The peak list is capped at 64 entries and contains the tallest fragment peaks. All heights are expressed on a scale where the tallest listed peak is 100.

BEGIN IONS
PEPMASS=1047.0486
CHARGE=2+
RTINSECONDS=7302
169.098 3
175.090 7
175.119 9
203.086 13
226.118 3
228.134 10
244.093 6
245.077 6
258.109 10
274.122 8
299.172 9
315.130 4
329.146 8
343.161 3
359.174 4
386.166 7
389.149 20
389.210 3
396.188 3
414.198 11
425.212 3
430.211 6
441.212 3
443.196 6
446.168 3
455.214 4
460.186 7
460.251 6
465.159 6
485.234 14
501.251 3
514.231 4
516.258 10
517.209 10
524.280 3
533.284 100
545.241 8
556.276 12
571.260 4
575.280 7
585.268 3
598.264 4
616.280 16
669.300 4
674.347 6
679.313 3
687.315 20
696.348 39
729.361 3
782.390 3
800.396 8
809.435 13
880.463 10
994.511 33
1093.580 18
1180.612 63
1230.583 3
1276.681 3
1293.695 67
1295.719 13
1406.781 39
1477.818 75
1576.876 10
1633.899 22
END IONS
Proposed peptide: MAADAGVAILSVNALYPFNR, probability 0.99
Modified residues: none
Chemical formula: C94H149N25O27S
Calculated monoisotopic mass: 2092.0775 Da
Bond coverage: 16 of 19
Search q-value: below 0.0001
Measured neutral mass: 2092.083 Da
Ion assignments: 175.09 a(2)+ | 175.12 y(1)+ | 203.09 b(2)+ | 228.13 internal AGV | 244.09 internal DAG | 258.11 internal AAD | 274.12 b(3)+ | 299.17 internal NAL | 315.13 internal ADAG | 329.15 internal AADA | 343.16 internal DAGV | 359.17 internal PFN | 389.15 b(4)+ | 460.19 b(5)+ | 516.26 y(4)-NH3+ | 517.21 b(6)+ | 533.28 y(4)+ | 598.26 b(7)-H2O+ | 616.28 b(7)+ | 669.30 b(8)-H2O+ | 687.32 b(8)+ | 696.35 y(5)+ | 782.39 b(9)-H2O+ | 800.40 b(9)+ | 809.44 y(6)+ | 880.46 y(7)+ | 994.51 y(8)+ | 1093.58 y(9)+ | 1180.61 y(10)+ | 1276.68 y(11)-NH3+ | 1293.70 y(11)+ | 1406.78 y(12)+ | 1477.82 y(13)+ | 1576.88 y(14)+ | 1633.90 y(15)+

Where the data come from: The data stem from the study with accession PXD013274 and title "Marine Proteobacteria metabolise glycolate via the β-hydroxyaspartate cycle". The specimen is from Paracoccus denitrificans PD1222. The sample: strain: PD1222; material: cells; time: mid-exponential phase; extract: SDS lysate, tryptic peptides (SP3). The protein sample was treated with trypsin for digestion. The experiment used Q Exactive as its mass spectrometer.